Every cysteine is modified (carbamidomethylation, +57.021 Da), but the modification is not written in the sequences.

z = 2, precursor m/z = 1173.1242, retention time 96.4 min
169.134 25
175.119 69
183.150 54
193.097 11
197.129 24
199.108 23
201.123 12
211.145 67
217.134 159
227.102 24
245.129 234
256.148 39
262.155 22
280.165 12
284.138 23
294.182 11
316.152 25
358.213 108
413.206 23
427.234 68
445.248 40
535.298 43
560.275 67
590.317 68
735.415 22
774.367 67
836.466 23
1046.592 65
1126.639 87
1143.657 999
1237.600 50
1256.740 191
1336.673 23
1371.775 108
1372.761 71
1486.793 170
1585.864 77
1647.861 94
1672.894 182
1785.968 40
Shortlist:
1. SDLPFLSVDDIPPITTVGGFVR [very high]
Modified residues: none
Theoretical neutral mass: 2344.2315 Da
Cleavages seen: 14 of 21
Neutral mass: 2344.234 Da
Order not shown by the fragments: S1-L3, P13-I14, T16-V17, G18-V21
Labelled peaks: y1 (175.119); internal-LP-CO (183.150); internal-LS (201.123); internal-LP (211.145); internal-PF-CO (217.134); internal-PF (245.129); b3 (316.152); internal-LPF (358.213); b4 (413.206); internal-PFLS (445.248); y5 (535.298); b5 (560.275); y7 (735.415); y8 (836.466); y10 (1046.592); y11-NH3 (1126.639); y11 (1143.657); y12 (1256.740); y13 (1371.775); y14 (1486.793); y15 (1585.864); y16 (1672.894); y17 (1785.968)

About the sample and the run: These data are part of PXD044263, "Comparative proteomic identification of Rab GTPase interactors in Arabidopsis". The sample was sourced from Arabidopsis thaliana. The digestion used trypsin. Instrument: Q Exactive.